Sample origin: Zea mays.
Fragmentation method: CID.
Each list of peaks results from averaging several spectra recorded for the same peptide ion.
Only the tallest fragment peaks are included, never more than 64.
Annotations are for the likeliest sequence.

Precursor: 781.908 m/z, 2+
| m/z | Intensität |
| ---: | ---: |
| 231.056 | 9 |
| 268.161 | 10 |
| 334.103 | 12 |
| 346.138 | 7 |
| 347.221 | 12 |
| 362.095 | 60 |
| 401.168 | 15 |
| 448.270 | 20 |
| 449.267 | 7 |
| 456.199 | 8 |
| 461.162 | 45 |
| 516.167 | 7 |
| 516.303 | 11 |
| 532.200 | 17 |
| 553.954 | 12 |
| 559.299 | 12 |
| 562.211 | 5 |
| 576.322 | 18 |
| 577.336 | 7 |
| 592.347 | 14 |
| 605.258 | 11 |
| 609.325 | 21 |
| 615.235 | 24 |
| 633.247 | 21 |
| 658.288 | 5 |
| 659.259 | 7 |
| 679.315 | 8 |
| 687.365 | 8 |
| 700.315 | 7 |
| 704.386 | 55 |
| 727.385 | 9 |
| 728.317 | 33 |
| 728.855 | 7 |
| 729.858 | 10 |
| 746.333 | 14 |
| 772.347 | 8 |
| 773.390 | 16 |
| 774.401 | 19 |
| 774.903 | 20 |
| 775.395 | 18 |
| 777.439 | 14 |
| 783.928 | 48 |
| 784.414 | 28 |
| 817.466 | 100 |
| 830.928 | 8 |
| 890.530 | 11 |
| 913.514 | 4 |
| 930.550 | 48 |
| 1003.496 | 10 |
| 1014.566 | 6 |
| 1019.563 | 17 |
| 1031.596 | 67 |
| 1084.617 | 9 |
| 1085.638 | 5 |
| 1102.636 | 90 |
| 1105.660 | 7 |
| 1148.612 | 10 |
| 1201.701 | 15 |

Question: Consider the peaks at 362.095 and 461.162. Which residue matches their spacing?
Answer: Gap of 99.067 observed, consistent with residue mass 99.068 for valine (V).

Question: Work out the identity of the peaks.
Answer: {"231.056": "b2", "334.103": "a3", "346.138": "int. DMV", "347.221": "y3", "362.095": "b3", "448.270": "y4", "449.267": "y4 isotope", "461.162": "b4", "516.303": "y9 2+", "532.200": "b5", "559.299": "y5-NH3", "576.322": "y5", "592.347": "y11-H2O 2+", "605.258": "a6", "615.235": "b6-H2O", "633.247": "b6", "687.365": "y6-NH3", "704.386": "y6", "728.317": "b7-H2O", "746.333": "b7", "773.390": "prec-NH3 2+", "817.466": "y7", "913.514": "y8-NH3", "930.550": "y8", "1014.566": "y9-NH3", "1031.596": "y9", "1084.617": "y10-H2O", "1085.638": "y10-H2O isotope", "1102.636": "y10", "1201.701": "y11"}

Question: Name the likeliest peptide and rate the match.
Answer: DDMVATLLQQTSLK
Reliability: 0.99
Runners-up: none close

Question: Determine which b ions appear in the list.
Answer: b2, b3, b4, b5, b6 and b7.

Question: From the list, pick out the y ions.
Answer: y3, y4, y5, y6, y7, y8, y9, y10 and y11.